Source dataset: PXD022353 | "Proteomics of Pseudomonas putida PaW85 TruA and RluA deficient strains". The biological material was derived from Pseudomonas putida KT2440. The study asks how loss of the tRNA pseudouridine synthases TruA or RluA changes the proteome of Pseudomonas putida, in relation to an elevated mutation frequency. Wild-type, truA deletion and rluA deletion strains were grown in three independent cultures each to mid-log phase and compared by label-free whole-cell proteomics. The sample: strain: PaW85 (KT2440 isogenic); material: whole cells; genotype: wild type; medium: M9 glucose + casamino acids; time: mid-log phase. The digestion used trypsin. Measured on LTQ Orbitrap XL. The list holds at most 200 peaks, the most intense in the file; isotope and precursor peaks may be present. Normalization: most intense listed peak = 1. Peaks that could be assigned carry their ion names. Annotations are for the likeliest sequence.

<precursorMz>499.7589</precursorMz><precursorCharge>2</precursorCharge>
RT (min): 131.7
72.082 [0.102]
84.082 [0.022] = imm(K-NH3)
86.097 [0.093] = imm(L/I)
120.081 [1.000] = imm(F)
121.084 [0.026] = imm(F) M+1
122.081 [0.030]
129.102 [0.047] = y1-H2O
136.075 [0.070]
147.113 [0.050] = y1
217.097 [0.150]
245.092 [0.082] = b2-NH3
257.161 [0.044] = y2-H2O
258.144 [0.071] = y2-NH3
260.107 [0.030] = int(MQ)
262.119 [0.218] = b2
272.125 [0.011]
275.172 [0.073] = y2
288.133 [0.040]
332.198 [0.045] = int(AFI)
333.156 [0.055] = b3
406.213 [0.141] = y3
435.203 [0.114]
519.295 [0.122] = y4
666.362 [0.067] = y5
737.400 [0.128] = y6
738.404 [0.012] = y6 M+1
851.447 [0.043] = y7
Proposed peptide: FNAFIMQK (0.99)
Monoisotopic mass: 997.5055 Da
Precursor error: -2.3 ppm
Matched intensity: 82%
Cleavages seen: 7 of 7
Protein match: Phosphoribosylaminoimidazole-succinocarboxamide synthase (purC, Q88NG9)
Position in protein: 53-60
Measured neutral mass: 997.503 Da
Stretches of unproven order: none